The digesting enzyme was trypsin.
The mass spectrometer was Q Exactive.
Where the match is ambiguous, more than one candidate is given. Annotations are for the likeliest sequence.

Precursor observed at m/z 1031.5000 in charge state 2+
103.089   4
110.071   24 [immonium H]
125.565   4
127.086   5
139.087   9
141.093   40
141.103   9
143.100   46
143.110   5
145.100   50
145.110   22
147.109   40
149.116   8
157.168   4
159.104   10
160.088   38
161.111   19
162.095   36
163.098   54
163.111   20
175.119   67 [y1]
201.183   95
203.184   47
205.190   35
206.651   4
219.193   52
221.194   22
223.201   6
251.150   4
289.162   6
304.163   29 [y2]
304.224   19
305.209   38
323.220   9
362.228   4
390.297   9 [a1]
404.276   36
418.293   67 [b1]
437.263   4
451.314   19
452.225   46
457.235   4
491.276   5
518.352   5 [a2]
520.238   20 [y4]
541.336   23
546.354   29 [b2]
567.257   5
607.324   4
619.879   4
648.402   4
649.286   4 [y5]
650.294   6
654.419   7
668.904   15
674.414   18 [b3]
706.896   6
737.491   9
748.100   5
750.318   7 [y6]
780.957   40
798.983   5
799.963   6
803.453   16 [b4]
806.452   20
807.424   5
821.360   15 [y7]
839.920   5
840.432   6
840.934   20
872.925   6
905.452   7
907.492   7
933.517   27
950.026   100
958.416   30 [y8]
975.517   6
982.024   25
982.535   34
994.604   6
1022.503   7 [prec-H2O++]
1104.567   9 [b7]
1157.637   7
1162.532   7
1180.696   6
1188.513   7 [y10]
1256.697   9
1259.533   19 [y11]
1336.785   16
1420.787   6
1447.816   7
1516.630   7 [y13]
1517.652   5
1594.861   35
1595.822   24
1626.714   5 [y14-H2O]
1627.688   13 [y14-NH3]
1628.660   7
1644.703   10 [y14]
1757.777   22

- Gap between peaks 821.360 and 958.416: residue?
  Spacing 137.056 -> histidine (H), residue mass 137.059.

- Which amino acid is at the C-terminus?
  Arginine, symbol R.

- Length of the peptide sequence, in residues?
  Length: 15 residues.

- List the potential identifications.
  {"[iTRAQ8plex]-LQQEATEHATESEER": "99%"}

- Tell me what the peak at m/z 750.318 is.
  That peak, m/z 750.318, is y6: the last 6 residues (TESEER), charge 1+.

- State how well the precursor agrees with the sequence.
  The computed m/z is 1031.5031; the error is therefore -3.1 ppm.